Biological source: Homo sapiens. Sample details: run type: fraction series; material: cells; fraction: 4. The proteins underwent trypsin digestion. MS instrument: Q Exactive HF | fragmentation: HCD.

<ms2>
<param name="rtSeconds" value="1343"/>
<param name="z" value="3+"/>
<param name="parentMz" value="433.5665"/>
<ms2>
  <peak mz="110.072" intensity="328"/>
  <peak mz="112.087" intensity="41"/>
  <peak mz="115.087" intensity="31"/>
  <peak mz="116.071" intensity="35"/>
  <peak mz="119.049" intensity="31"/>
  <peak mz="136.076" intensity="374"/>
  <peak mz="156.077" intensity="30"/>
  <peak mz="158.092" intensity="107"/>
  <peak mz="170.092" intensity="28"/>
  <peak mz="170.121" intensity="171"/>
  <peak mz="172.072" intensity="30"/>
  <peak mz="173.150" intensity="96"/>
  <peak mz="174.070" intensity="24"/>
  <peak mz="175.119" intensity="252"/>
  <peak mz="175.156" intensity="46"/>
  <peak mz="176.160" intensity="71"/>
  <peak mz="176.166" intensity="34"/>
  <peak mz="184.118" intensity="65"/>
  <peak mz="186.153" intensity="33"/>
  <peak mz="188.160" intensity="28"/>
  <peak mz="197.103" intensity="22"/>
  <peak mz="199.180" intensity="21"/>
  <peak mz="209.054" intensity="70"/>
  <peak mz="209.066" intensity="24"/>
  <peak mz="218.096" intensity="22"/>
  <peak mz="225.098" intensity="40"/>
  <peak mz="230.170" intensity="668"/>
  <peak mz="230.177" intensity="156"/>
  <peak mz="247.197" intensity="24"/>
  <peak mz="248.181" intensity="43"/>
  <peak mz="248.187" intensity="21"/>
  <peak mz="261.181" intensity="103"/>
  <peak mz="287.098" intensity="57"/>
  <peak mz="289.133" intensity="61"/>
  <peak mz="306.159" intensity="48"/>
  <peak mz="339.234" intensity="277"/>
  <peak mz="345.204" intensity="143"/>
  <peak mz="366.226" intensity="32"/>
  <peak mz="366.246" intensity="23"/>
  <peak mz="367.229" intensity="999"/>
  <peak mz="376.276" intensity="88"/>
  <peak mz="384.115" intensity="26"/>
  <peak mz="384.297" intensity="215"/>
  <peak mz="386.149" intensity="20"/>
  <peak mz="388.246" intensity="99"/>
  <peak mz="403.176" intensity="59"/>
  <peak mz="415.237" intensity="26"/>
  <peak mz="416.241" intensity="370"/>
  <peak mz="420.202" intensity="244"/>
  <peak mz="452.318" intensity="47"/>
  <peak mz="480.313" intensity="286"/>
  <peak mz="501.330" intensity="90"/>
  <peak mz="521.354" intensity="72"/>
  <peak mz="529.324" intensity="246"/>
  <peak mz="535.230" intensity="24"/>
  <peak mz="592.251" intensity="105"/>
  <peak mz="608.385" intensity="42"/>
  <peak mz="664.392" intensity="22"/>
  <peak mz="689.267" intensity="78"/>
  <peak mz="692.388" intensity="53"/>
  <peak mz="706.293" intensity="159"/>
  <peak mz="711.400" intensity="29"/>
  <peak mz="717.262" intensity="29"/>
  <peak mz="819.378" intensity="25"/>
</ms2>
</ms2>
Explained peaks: 110.072 = imm H | 112.087 = imm R-NH3 | 158.092 = y1-NH3 | 172.072 = internal NG | 175.119 = y1 | 184.118 = b1²⁺ | 230.170 = intact tag | 287.098 = internal NGD | 289.133 = y2-NH3 | 306.159 = y2 | 339.234 = a1 | 367.229 = b1 | 403.176 = y3-NH3 | 420.202 = y3 | 452.318 = a2 | 480.313 = b2 | 535.230 = y4 | 592.251 = y5 | 689.267 = y6-NH3 | 706.293 = y6 | 819.378 = y7
Rank 1: [TMT6plex]-HLLNGDNMR - 99%
PTMs: a TMT 6/10/11-plex tag on the N-terminus
Chemical formula: C51[13C]4H92N17[15N]O16S
Theoretical neutral mass: 1297.6764 Da
Precursor error: +1.0 ppm
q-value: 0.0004
Protein match: Presequence protease, mitochondrial (PITRM1, Q5JRX3)
Protein's organism: Homo sapiens
Neutral mass: 1297.678 Da
Order not fixed by the main ion series: none